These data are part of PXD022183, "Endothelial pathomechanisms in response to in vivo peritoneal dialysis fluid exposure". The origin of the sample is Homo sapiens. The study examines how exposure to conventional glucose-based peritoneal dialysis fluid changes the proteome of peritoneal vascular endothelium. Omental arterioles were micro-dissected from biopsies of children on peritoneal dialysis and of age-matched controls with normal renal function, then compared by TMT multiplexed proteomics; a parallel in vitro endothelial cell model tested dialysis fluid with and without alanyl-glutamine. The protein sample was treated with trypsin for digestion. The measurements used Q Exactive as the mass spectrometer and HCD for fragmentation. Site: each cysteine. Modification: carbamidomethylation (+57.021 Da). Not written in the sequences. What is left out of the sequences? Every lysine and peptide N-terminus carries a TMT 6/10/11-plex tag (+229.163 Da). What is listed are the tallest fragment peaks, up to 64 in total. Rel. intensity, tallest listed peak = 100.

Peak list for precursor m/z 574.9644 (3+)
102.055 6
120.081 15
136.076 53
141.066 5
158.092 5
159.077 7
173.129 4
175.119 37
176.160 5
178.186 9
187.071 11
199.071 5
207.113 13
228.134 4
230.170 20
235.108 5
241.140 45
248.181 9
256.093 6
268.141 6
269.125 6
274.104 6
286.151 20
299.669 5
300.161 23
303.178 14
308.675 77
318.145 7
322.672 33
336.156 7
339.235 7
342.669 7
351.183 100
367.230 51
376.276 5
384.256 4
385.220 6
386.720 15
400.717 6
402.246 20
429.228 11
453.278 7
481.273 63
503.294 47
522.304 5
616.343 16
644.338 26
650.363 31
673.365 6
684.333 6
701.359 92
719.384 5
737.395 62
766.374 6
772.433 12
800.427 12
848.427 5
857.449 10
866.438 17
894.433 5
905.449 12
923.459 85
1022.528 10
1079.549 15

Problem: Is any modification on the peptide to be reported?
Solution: No modification to report.

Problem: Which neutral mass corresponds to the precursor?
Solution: 1721.871 Da, found by subtracting 1.00728 from the m/z and multiplying the difference by 3.

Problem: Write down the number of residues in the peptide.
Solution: 13 residues.

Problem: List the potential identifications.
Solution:
1) HNYGVGESFTVQR (0.99)

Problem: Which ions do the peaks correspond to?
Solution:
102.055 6 E immonium
120.081 15 F immonium
136.076 53 Y immonium
141.066 5 ?
158.092 5 y1-NH3
159.077 7 internal GE-CO
173.129 4 ?
175.119 37 y1
176.160 5 ?
178.186 9 ?
187.071 11 internal GE
199.071 5 ?
207.113 13 internal SF-CO
228.134 4 internal VQ
230.170 20 intact tag
235.108 5 internal SF
241.140 45 b2++
248.181 9 ?
256.093 6 internal GES-H2O
268.141 6 ?
269.125 6 ?
274.104 6 internal GES
286.151 20 y2-NH3
299.669 5 ?
300.161 23 ?
303.178 14 y2
308.675 77 ?
318.145 7 internal SFT-H2O
322.672 33 b3++
336.156 7 internal SFT
339.235 7 a1
342.669 7 b4-NH3++
351.183 100 b4++
367.230 51 b1
376.276 5 ?
384.256 4 ?
385.220 6 y3-NH3
386.720 15 ?
400.717 6 b5++
402.246 20 y3
429.228 11 b6++
453.278 7 a2
481.273 63 b2
503.294 47 y4
522.304 5 ?
616.343 16 a3
644.338 26 b3
650.363 31 y5
673.365 6 a4
684.333 6 b4-NH3
701.359 92 b4
719.384 5 y6-H2O
737.395 62 y6
766.374 6 b12-NH3++
772.433 12 a5
800.427 12 b5
848.427 5 y7-H2O
857.449 10 b6
866.438 17 y7
894.433 5 ?
905.449 12 y8-H2O
923.459 85 y8
1022.528 10 y9
1079.549 15 y10

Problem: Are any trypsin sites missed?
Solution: No site was missed.

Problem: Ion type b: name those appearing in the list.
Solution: b1, b2, b3, b4, b5 and b6.

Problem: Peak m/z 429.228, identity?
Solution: Peak m/z 429.228 -> b6++: the first 6 residues (HNYGVG), charge 2+.